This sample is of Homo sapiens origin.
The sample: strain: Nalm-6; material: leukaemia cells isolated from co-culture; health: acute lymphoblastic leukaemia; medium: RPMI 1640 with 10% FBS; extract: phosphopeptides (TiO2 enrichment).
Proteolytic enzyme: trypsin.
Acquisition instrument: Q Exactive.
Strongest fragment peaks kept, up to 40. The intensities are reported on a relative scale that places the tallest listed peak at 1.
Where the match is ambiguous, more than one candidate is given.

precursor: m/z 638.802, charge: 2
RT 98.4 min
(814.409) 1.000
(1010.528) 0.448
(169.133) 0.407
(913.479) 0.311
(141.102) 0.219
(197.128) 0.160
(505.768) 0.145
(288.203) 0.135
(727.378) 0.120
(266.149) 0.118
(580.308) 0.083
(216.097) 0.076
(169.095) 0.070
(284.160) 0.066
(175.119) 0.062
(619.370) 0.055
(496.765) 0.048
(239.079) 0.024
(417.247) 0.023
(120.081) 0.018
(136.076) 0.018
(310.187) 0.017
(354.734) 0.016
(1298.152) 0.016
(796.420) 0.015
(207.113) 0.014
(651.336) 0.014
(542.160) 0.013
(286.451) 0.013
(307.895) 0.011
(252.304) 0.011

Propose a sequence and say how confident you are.
S(+79.97)VPVSFYEIR
Estimated probability: 99%
Competing matches: none

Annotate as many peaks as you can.
F immonium = 120.081; Y immonium = 136.076; b2-98 = 169.095; internal VP-28 = 169.133; y1 = 175.119; internal VP = 197.128; a2 = 239.079; b3-98 = 266.149; internal PVS = 284.160; y2 = 288.203; y3 = 417.247; y8-18^2 = 496.765; y8^2 = 505.768; y4 = 580.308; y5 = 727.378; y6 = 814.409; y7 = 913.479; y8 = 1010.528

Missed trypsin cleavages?
Zero.